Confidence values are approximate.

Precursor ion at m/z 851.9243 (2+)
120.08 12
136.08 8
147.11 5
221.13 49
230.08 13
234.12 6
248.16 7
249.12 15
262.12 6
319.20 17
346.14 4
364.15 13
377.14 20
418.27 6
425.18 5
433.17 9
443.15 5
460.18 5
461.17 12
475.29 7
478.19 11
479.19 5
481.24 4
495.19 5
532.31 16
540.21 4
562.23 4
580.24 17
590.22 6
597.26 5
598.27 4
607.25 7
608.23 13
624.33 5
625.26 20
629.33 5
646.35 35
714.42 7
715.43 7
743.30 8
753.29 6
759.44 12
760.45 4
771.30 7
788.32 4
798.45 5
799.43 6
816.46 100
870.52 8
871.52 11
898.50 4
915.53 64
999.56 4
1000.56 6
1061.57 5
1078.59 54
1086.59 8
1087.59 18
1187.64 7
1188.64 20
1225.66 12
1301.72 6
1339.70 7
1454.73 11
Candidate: TFDNFYVGINGGVATK (almost certain, 99%)
Calculated monoisotopic mass: 1701.8362 Da; Precursor error: -1.3 ppm; Explained intensity: 76%; Cleavages seen: 14 of 15; Protein match: Putative immunoreactive 43 kDa antigen PG32 (PBR_2501, D8DZE1); Organism: Segatella baroniae; Neutral mass: 1701.834 Da
Fragment annotation:
120.08 12 imm(F)
136.08 8 imm(Y)
147.11 5 y1
221.13 49 a2
230.08 13 int. DN
234.12 6 int. NF-CO
248.16 7 y2
249.12 15 b2
262.12 6 int. NF
319.20 17 y3
346.14 4 b3-H2O
364.15 13 b3
377.14 20 int. FDN
418.27 6 y4
425.18 5 int. NFY
433.17 9 none
443.15 5 none
460.18 5 b4-H2O
461.17 12 b4-NH3
475.29 7 y5
478.19 11 b4
479.19 5 none
481.24 4 none
495.19 5 none
532.31 16 y6
540.21 4 int. DNFY
562.23 4 none
580.24 17 none
590.22 6 none
597.26 5 none
598.27 4 none
607.25 7 b5-H2O
608.23 13 b5-NH3
624.33 5 none
625.26 20 b5
629.33 5 y7-NH3
646.35 35 y7
714.42 7 none
715.43 7 none
743.30 8 none
753.29 6 none
759.44 12 y8
760.45 4 none
771.30 7 b6-NH3
788.32 4 b6
798.45 5 y9-H2O
799.43 6 y9-NH3
816.46 100 y9
870.52 8 none
871.52 11 none
898.50 4 y10-NH3
915.53 64 y10
999.56 4 none
1000.56 6 none
1061.57 5 y11-NH3
1078.59 54 y11
1086.59 8 none
1087.59 18 none
1187.64 7 none
1188.64 20 none
1225.66 12 y12
1301.72 6 none
1339.70 7 y13
1454.73 11 y14

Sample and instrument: Material from Segatella baroniae B14 was analysed. Proteolytic enzyme: trypsin. Note that the data were acquired on Q Exactive HF with HCD fragmentation.